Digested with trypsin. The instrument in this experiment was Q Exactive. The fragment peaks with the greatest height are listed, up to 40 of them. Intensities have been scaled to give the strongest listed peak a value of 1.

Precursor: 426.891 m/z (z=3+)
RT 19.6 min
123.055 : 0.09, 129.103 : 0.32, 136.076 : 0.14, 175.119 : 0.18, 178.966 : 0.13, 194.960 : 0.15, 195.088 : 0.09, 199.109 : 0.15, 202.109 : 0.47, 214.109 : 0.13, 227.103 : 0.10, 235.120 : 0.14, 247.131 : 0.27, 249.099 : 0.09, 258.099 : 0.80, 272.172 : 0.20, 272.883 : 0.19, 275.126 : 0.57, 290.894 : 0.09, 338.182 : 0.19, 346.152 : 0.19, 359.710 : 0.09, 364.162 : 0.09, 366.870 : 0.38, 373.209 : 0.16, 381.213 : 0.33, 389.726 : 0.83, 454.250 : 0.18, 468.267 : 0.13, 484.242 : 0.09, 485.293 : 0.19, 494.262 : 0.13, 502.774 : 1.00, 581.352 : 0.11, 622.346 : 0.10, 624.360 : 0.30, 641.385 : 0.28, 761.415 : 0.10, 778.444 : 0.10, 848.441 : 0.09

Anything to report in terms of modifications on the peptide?
No, nothing to report.

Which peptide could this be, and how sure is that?
HHPEHGVGRPR
How sure: 99%
Not ruled out: none in contention

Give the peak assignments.
y1 175.119, y2 272.172, y4 485.293, y6 641.385, y7 778.444, y7++ 389.726, y8++ 454.250, y9++ 502.774, b2 275.126, y4-NH3 468.267, y6-NH3 624.360, y7-NH3 761.415, y7-NH3++ 381.213, y9-NH3++ 494.262, a2 247.131, int. HG 195.088, int. PE-CO 199.109, int. PE 227.103, int. HP 235.120, int. HPE-H2O 346.152, int. HPE 364.162

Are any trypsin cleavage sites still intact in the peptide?
Zero.

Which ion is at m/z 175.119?
At m/z 175.119 the ion is y1, which denotes the last residue (R), charge 1+.

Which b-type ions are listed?
b2.